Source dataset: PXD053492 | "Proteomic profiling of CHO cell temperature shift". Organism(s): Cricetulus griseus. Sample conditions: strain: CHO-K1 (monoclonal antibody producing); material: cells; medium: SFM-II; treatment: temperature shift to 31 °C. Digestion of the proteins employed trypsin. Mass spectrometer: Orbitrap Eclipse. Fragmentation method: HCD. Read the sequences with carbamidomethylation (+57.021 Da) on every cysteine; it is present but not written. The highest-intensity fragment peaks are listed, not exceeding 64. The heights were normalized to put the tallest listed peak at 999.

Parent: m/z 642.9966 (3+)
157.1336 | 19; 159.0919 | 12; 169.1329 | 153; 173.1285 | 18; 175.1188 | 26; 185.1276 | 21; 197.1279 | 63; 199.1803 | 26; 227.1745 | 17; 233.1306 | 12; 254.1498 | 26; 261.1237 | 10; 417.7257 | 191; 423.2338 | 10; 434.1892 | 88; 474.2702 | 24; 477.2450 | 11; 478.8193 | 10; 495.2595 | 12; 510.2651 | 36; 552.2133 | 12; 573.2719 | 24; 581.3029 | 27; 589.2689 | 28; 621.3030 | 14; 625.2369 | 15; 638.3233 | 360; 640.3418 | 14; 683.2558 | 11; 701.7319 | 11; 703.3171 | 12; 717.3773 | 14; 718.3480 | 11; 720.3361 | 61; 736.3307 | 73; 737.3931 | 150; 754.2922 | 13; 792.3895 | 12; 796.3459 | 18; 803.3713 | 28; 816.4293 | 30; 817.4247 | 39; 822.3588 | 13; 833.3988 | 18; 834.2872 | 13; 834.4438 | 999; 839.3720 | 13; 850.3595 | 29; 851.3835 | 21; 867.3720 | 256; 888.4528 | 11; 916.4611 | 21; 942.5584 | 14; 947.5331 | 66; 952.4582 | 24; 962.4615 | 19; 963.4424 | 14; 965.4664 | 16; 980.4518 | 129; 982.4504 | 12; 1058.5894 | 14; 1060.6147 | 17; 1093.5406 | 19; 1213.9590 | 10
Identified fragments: a2 (157.1336), int PV-CO (169.1329), y1 (175.1188), b2 (185.1276), int PV (197.1279), int IL-CO (199.1803), int IL (227.1745), int M(+15.99)I-CO (233.1306), int PVG (254.1498), int M(+15.99)I (261.1237), y8^2+ (417.7257), y3 (423.2338), y9^2+ (474.2702), y4 (510.2651), int QEFM(+15.99) (552.2133), b5 (573.2719), y5 (581.3029), y6-NH3 (621.3030), y6 (638.3233), b6-NH3 (703.3171), b6 (720.3361), y7 (737.3931), b7-CH4SO (803.3713), y8-H2O (816.4293), y8-NH3 (817.4247), y8 (834.4438), a7 (839.3720), b7 (867.3720), b8-CH4SO (916.4611), y9 (947.5331), a8 (952.4582), b8 (980.4518), y10 (1060.6147), b9 (1093.5406)
Interpretation: LAMQEFM(+15.99)ILPVGASTFR
P(correct): 0.70
Could also be: LAM(+15.99)QEFMILPVGASTFR (confidence 0.30)
Positional isomers that this scan does not fully resolve.